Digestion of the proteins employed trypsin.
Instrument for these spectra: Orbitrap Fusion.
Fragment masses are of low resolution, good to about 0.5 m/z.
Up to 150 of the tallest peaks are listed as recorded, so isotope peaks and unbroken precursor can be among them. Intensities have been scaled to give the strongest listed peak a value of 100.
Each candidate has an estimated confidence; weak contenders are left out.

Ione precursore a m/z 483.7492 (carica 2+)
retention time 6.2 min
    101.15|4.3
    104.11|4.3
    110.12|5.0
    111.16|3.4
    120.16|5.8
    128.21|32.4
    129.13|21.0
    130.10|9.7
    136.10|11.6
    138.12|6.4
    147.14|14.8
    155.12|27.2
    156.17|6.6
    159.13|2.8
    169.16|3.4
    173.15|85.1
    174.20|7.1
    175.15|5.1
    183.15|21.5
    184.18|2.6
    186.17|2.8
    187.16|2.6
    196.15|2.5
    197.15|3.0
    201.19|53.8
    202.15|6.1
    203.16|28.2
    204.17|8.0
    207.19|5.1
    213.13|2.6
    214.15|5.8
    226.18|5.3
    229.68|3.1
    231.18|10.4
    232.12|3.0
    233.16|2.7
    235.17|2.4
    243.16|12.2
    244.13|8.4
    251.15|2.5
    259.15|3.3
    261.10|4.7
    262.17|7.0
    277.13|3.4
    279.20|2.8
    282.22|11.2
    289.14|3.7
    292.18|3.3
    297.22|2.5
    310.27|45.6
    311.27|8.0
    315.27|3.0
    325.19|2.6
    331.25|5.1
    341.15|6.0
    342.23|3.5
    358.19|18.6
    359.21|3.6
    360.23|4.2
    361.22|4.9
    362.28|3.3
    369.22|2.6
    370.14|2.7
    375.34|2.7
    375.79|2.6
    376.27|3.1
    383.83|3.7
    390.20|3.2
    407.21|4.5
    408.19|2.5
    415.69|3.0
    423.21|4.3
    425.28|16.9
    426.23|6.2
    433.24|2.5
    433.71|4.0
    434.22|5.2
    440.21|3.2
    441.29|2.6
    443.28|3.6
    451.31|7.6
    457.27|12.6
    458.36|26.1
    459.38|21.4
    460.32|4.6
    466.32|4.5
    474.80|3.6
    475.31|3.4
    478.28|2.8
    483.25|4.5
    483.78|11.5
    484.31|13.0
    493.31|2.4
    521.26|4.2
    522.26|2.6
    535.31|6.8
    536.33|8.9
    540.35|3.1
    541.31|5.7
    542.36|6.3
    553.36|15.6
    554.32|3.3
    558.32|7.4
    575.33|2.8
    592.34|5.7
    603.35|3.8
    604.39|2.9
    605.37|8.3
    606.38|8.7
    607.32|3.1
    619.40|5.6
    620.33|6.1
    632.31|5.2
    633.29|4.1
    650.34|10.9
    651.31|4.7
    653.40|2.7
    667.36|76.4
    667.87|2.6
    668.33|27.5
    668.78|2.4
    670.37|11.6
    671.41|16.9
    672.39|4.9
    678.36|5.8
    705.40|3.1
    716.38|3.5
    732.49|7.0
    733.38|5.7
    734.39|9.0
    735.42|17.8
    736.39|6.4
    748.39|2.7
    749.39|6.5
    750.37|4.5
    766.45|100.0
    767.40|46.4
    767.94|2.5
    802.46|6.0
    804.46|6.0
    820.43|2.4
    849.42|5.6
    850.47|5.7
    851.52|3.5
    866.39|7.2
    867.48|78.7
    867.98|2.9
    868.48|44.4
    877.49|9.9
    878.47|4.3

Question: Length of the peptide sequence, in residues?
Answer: Peptide length = 8 residues.

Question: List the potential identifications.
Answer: VTVNQDYK, 0.99

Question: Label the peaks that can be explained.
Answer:
- 136.10: Y immonium
- 147.14: y1
- 173.15: a2
- 183.15: b2-H2O
- 201.19: b2
- 282.22: b3-H2O
- 310.27: y2
- 425.28: y3
- 426.23: y3 isotope
- 535.31: y4-H2O
- 536.33: y4-NH3
- 542.36: b5
- 553.36: y4
- 554.32: y4 isotope
- 650.34: y5-NH3
- 651.31: y5-NH3 isotope
- 667.36: y5
- 748.39: y6-H2O
- 766.45: y6
- 767.40: y6 isotope
- 802.46: b7-H2O
- 820.43: b7
- 867.48: y7

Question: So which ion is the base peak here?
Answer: m/z 766.45 is due to y6, that is, the last 6 residues (VNQDYK), charge 1+.

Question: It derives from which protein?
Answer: GINS subunit domain-containing protein (Nmar_0241, A9A309), residues 21 to 28.

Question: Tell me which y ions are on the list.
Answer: y1, y2, y3, y4, y5, y6 and y7.

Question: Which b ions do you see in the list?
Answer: b2, b5 and b7.